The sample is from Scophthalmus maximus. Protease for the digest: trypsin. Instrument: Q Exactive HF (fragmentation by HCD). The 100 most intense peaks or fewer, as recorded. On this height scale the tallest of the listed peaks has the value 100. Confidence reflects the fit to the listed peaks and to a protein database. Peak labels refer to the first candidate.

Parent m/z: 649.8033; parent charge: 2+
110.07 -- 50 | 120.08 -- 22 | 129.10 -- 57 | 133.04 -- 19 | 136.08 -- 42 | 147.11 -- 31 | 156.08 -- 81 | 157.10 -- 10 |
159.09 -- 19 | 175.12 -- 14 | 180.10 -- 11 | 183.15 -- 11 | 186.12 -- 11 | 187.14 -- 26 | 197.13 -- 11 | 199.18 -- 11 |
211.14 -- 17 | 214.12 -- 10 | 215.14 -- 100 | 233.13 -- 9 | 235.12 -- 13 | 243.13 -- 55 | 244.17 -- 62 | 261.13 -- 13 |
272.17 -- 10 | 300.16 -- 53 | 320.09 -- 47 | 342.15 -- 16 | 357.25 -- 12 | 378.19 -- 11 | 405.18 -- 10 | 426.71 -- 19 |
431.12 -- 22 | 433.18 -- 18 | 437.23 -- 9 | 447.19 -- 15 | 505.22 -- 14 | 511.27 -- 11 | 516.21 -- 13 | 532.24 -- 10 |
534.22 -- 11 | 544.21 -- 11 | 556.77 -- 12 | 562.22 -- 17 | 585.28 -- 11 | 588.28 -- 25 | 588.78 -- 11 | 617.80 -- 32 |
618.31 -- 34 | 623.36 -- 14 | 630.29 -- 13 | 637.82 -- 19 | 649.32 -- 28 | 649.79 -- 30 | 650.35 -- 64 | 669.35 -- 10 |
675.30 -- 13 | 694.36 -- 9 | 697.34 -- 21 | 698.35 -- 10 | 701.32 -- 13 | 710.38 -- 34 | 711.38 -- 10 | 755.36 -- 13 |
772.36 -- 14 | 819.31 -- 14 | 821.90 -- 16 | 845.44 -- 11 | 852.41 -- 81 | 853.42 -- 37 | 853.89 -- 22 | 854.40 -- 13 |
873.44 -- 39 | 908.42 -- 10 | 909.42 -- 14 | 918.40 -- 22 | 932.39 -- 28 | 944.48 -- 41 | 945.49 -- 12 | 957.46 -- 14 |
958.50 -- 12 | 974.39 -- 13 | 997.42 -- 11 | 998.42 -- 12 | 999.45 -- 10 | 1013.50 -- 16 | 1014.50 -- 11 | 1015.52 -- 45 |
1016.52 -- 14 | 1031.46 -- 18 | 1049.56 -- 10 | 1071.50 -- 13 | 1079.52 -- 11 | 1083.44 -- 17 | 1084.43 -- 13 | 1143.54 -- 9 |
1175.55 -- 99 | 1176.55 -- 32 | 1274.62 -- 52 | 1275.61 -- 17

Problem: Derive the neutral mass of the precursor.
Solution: Computed: 1297.592 Da. Method: (m/z − 1.00728) × 2.

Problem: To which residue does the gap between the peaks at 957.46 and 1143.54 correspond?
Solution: Difference 186.08, in line with tryptophan (W) (residue mass 186.08).

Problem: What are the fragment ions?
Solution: 156.08 is y1 +H | 342.15 is y2 +W | 505.22 is y3 +Y | 618.31 is y4 +L | 755.36 is y5 +H | 378.19 is y5^2 | 852.41 is y6 +P | 426.71 is y6^2 | 999.45 is y7 +M[+15.9949] | 556.77 is y8^2 +L | 300.16 is b3 +ADL | 447.19 is b4 +M[+15.9949] | 957.46 is b8 | 1143.54 is b9 +W | 1079.52 is b9-CH4SO | 617.80 is parent-CH4SO^2 | 511.27 is internal PHLY | 697.34 is internal PHLYW | 110.07 is imm. H | 136.08 is imm. Y | 159.09 is imm. W | 698.35 is internal PHLYW M+1 | 853.42 is y6 M+1

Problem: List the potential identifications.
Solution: ADLM[+15.9949]PHLYWH
Probability: 99%
Also possible: none

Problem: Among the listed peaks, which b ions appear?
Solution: b3, b4, b8 and b9.